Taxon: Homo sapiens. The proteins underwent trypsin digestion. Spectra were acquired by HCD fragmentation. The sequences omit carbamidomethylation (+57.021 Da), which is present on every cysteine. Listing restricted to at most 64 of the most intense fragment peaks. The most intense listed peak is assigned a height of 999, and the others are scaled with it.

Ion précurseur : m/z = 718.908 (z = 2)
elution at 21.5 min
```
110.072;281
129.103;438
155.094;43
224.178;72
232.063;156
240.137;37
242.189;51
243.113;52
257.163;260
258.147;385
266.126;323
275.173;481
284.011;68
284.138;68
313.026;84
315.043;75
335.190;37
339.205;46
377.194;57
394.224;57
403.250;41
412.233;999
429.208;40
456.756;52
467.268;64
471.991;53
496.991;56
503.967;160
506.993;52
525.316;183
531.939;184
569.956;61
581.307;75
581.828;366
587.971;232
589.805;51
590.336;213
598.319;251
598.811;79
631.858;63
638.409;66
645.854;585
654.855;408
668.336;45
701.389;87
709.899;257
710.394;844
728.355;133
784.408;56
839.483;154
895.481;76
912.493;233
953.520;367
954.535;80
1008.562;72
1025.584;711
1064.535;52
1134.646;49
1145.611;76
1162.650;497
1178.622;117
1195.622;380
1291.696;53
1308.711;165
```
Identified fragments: 110.072 is imm. H, 129.103 is y(1)-H2O, 224.178 is b(2)-H2O, 242.189 is b(2), 243.113 is NQ internal, 257.163 is y(2)-H2O, 258.147 is y(2)-NH3, 266.126 is HQ internal, 275.173 is y(2), 339.205 is b(3)-NH3, 394.224 is y(3)-H2O, 412.233 is y(3), 456.756 is b(8)++, 467.268 is b(4)-NH3, 525.316 is y(4), 581.307 is b(5)-NH3, 581.828 is b(10)++, 589.805 is y(10)-NH3++, 598.319 is y(10)++, 638.409 is y(5), 645.854 is b(11)++, 654.855 is y(11)++, 668.336 is b(6)-NH3, 709.899 is precursor-H2O++, 710.394 is precursor-NH3++, 839.483 is y(7), 895.481 is b(8)-NH3, 912.493 is b(8), 953.520 is y(8), 1008.562 is b(9)-NH3, 1025.584 is b(9), 1064.535 is y(9)-NH3, 1134.646 is a(10), 1145.611 is b(10)-NH3, 1162.650 is b(10), 1178.622 is y(10)-NH3, 1195.622 is y(10), 1291.696 is y(11)-NH3, 1308.711 is y(11)
Top candidate: KLNQNSNLIHQK (secure, 99%)
Monoisotopic mass: 1435.7896 Da
Species: Homo sapiens
Observed mass: 1435.801 Da